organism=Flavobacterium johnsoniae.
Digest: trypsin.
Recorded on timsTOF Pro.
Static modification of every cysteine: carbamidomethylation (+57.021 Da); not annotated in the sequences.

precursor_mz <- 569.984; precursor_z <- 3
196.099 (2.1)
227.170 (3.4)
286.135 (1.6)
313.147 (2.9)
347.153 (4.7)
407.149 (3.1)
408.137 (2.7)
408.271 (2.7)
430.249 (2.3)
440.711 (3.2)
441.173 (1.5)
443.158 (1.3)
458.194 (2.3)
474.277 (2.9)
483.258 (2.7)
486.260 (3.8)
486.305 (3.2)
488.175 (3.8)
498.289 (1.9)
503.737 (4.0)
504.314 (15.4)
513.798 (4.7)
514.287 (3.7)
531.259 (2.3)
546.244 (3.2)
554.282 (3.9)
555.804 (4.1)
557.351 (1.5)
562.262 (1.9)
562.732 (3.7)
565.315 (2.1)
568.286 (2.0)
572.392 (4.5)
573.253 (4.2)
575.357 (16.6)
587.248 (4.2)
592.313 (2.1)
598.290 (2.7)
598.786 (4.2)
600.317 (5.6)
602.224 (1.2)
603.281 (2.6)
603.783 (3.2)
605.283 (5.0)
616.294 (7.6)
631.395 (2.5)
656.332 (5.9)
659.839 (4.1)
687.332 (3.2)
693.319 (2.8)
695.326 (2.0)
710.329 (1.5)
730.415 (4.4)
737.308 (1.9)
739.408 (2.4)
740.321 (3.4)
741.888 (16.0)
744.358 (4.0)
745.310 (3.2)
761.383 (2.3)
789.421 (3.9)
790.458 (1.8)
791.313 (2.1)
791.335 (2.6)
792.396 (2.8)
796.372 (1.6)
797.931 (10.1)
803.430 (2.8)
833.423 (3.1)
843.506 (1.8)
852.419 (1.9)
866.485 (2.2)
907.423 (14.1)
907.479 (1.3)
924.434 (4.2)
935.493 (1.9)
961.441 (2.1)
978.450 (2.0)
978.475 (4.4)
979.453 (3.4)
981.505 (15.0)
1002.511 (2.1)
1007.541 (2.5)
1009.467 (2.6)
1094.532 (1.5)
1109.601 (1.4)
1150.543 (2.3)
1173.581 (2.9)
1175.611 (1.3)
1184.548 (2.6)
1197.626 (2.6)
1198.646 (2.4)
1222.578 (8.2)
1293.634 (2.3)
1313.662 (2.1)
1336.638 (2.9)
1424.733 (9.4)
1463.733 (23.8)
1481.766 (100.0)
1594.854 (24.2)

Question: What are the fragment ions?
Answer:
- y4, 504.314
- y5, 575.357
- y7, 866.485
- y8, 981.505
- y9, 1109.601
- y11²⁺, 656.332
- y12, 1424.733
- y13, 1481.766
- y14, 1594.854
- y14²⁺, 797.931
- y4-H2O, 486.305
- y11-H2O, 1293.634
- y14-NH3²⁺, 789.421

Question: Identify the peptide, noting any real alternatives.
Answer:
1. IIGIDSKDQYAPFIK | 0.99

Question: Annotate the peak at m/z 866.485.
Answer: The ion y7 gives the peak at m/z 866.485; it corresponds to the last 7 residues (QYAPFIK), charge 1+.

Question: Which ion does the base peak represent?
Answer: m/z 1481.766 = y13; the last 13 residues (GIDSKDQYAPFIK), charge 1+.

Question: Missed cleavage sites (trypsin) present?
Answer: The number of missed sites is 1: after K7.

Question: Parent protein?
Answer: Cytochrome c-type biogenesis protein CcsB (SAMN05444388_11031, A0A1M5SLW5), residues 614 to 628.